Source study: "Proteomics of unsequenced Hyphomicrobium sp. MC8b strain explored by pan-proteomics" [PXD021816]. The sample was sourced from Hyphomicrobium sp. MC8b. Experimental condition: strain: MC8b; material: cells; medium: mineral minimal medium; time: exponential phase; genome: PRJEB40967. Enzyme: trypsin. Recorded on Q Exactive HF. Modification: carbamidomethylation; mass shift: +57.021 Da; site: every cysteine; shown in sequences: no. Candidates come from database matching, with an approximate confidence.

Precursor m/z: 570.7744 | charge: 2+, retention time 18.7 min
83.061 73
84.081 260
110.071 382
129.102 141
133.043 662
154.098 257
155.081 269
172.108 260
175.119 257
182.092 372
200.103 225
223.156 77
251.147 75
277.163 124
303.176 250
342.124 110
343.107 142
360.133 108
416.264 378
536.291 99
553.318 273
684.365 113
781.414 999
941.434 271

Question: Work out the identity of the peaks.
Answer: 175.119 y1 +R | 303.176 y3 +GA | 416.264 y4 +L | 553.318 y5 +H | 277.163 y5 2+ | 684.365 y6 +M | 781.414 y7 +P | 941.434 y8 +C | 200.103 b2 +QA | 360.133 b3 +C | 536.291 y5-NH3 | 182.092 b2-H2O | 342.124 b3-H2O | 343.107 b3-NH3 | 172.108 a2 | 110.071 immonium H | 133.043 immonium C(cam)

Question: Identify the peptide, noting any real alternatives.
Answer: {"QACPMHLGAR": "99%"}

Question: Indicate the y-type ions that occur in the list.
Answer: y1, y3, y4, y5, y6, y7 and y8.